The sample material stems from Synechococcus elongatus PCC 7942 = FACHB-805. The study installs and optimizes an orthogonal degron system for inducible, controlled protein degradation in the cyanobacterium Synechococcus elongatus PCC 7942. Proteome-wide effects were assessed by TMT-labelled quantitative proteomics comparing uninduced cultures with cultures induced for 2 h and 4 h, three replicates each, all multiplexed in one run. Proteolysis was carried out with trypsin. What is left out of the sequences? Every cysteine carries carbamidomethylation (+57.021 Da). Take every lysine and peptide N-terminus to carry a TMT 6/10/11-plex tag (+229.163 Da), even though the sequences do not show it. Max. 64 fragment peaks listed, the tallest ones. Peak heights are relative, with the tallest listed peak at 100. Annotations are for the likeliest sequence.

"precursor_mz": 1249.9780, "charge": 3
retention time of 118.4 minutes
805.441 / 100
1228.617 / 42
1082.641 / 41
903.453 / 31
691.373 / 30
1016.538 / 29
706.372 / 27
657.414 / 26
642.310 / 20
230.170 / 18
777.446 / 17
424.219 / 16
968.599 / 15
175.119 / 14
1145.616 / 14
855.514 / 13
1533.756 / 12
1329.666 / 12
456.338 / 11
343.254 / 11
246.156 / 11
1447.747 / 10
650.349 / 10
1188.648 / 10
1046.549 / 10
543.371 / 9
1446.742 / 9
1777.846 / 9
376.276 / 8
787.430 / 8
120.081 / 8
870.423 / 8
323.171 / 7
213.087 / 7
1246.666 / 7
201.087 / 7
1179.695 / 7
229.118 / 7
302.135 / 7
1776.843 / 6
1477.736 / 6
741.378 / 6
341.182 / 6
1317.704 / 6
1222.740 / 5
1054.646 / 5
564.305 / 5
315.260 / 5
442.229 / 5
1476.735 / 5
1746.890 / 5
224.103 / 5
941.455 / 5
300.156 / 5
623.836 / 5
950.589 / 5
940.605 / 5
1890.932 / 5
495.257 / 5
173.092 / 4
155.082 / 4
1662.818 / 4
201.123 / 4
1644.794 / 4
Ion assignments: 120.081 is Imm-F; 155.082 is int(PG); 173.092 is int(TA); 175.119 is y1; 201.087 is int(AE); 201.123 is int(VT); 213.087 is int(PD); 229.118 is int(EV); 230.170 is intact tag; 246.156 is y2; 300.156 is int(AEV); 302.135 is int(TAE); 341.182 is int(GSVP); 442.229 is int(PGSVT); 691.373 is y7; 706.372 is b6; 777.446 is a7; 787.430 is b7-H2O; 805.441 is b7; 903.453 is y9; 1016.538 is y10; 1046.549 is b10; 1145.616 is b11; 1228.617 is y12; 1246.666 is b12; 1317.704 is b13; 1329.666 is y13; 1446.742 is b14; 1447.747 is b14 iso1; 1476.735 is y14; 1477.736 is y14 iso1; 1533.756 is y15; 1644.794 is y16-NH3; 1776.843 is y17; 1777.846 is y17 iso1
Candidate sequences:
#1 GAFGGSVPGSVTAEVEALLDQGFTPDLPDSSSAIAR | 0.90
Formula: C161[13C]4H260N41[15N]O57
Monoisotopic mass: 3746.8842 Da
Matched intensity: 64%
Bond coverage: 17 of 35
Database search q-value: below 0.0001
Source protein: Phosphoglucomutase (Synpcc7942_1268, Q31NS1)
Protein positions: 128-163
Species: Synechococcus elongatus
Neutral mass: 3746.912 Da